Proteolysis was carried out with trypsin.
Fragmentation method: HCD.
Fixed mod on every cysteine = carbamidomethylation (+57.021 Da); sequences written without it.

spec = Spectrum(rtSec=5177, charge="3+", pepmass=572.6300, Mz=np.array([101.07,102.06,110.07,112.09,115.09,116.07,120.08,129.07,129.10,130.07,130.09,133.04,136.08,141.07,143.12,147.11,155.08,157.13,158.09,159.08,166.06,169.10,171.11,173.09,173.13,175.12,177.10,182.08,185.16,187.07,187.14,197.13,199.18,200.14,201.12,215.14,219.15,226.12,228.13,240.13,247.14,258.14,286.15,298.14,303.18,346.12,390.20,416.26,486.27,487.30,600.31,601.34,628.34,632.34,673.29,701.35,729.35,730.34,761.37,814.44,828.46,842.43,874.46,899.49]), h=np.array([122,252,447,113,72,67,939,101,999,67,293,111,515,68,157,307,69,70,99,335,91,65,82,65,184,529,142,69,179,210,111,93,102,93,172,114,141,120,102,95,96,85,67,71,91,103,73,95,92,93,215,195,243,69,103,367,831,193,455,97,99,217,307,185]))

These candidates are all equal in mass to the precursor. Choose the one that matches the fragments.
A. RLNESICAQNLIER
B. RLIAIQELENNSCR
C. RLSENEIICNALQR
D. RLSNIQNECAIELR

(C)
Matched b and y ions: 2 for A, 1 for B, 11 for C and 1 for D.

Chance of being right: 90%
Fragment ions: 101.07 [Imm-Q], 102.06 [Imm-E], 112.09 [Imm-R-NH3], 133.04 [Imm-C(cam)], 158.09 [y1-NH3], 175.12 [y1], 286.15 [y2-NH3], 303.18 [y2], 346.12 [internal CNA], 416.26 [y3], 486.27 [b4], 487.30 [y4], 600.31 [b5], 601.34 [y5], 701.35 [a6], 729.35 [b6], 761.37 [y6], 814.44 [a7], 842.43 [b7], 874.46 [y7]